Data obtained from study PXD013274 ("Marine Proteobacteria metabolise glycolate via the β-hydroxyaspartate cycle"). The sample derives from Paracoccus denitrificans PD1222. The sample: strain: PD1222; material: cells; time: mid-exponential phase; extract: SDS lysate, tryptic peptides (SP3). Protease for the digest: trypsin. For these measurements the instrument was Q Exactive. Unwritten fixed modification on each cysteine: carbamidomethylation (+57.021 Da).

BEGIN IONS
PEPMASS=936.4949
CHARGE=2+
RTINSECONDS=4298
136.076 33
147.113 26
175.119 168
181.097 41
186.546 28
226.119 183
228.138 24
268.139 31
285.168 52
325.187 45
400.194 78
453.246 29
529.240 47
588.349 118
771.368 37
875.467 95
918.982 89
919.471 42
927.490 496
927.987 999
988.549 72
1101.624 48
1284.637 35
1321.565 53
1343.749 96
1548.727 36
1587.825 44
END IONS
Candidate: QRDEIELIASENIVSR (0.99)
Mods: none
Calculated mass: 1870.9749 Da
Precursor error: +0.2 ppm
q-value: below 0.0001
From protein: Serine hydroxymethyltransferase (glyA, A1B0I7)
Marked peaks: 175.119 -> y1; 588.349 -> y5; 875.467 -> y8; 988.549 -> y9; 1101.624 -> y10; 1343.749 -> y12; 1587.825 -> y14; 285.168 -> b2; 400.194 -> b3; 529.240 -> b4; 771.368 -> b6; 1284.637 -> b11; 268.139 -> b2-17; 927.490 -> prec-18^2; 927.987 -> prec-17^2